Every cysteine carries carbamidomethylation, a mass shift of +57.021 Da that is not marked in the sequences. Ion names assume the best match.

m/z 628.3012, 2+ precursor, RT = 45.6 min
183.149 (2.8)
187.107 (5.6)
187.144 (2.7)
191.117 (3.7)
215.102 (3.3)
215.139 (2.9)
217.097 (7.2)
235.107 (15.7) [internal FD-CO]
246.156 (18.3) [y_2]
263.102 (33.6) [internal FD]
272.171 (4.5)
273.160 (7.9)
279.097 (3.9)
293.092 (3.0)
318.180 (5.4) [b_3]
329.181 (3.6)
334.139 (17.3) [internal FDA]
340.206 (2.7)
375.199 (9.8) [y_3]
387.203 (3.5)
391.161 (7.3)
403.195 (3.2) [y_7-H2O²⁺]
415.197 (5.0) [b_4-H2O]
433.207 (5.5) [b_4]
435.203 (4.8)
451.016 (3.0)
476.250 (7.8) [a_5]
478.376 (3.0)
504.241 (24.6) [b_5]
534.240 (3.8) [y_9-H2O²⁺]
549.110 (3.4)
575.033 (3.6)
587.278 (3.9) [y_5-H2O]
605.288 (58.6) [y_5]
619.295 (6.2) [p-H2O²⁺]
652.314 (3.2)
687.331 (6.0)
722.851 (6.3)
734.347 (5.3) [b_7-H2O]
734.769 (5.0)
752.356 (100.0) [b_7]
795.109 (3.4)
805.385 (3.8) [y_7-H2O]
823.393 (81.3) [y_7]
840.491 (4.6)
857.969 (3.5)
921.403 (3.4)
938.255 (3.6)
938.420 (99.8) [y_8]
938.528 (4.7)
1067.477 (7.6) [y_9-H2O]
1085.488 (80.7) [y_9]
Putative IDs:
1. GIFDAFTEEAR | 0.99
Mods: none
Chemical formula: C56H82N14O19
Precursor error: -0.2 ppm
Cleavages seen: 8 of 10
Protein: Pentatricopeptide repeat-containing protein (CTHT_0071570, G0SFP2)

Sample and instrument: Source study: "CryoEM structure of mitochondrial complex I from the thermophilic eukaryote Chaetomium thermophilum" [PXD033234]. Organism: Thermochaetoides thermophila. Digestion: trypsin. The mass spectrometer used was Orbitrap Fusion Lumos, with HCD as the fragmentation method.